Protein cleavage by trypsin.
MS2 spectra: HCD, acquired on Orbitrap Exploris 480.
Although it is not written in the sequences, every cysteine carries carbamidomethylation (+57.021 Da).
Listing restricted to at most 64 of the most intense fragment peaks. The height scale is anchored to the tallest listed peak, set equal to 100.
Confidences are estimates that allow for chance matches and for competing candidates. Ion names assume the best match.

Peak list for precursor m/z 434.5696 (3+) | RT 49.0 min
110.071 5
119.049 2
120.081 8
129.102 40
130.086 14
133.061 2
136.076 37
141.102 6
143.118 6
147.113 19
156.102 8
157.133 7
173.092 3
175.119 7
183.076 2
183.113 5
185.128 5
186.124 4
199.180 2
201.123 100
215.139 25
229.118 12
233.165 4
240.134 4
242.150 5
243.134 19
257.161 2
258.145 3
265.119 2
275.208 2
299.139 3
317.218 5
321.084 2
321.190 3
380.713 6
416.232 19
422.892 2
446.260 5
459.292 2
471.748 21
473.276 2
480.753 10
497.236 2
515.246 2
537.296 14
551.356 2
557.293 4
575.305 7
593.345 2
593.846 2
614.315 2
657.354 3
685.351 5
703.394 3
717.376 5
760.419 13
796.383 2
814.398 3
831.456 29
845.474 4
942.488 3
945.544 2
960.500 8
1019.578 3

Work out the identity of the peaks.
147.113: y1+ +K
317.218: y3+ +GI
446.260: y4+ +E
575.305: y5+ +E
703.394: y6+ +K
760.419: y7+ +G
380.713: y7++
831.456: y8+ +A
416.232: y8++
960.500: y9+ +E
480.753: y9++
537.296: y10++ +L
229.118: b2+ +DI
129.102: y1-H2O+
130.086: y1-NH3+
557.293: y5-H2O+
942.488: y9-H2O+
471.748: y9-H2O++
201.123: a2+
186.124: int. GK
215.139: int. LE-CO
240.134: int. KE-H2O
243.134: int. LE
257.161: int. AGK
258.145: int. KE

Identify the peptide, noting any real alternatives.
DILEAGKEEGIK, confident

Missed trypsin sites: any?
Missed cleavage count: 1; located after K7.

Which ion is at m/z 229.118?
m/z 229.118 corresponds to b2+, i.e. the first 2 residues (DI), charge 1+.